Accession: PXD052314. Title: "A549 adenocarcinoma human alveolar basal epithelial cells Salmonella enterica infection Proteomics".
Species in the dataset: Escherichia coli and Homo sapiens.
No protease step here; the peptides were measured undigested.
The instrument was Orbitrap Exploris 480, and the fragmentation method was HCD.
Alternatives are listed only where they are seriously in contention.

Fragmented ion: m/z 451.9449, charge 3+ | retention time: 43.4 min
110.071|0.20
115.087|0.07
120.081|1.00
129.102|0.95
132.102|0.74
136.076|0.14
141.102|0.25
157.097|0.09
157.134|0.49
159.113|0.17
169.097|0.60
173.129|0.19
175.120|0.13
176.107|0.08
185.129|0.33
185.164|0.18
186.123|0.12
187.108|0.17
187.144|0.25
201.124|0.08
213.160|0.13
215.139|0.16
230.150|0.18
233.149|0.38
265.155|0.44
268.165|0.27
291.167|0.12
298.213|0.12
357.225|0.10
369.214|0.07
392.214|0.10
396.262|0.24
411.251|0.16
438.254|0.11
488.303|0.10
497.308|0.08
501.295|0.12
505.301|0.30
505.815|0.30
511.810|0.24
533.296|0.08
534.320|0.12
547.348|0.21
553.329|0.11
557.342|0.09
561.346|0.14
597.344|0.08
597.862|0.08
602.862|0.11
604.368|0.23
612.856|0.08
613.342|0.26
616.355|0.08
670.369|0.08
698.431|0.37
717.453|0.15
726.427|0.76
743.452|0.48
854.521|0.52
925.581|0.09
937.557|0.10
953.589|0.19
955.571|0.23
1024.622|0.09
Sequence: SLRQQIKPAVTI - 0.99
Modifications: none
Formula: C60H108N18O17
Theoretical neutral mass: 1352.8140 Da
Intensity explained: 32%
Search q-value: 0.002
Source protein: COMM domain-containing protein 2 (COMMD2, Q86X83)
Protein positions: 139-150
Assigned peaks:
y1	132.102
y2	233.149
b2	201.124
b3	357.225
b5	613.342
b6	726.427
b7	854.521
b9++	511.810
b10++	561.346
y2-H2O	215.139
b11-H2O++	602.862
a2	173.129
a6	698.431
internal PAV	268.165
internal PAVT	369.214
internal KPAV	396.262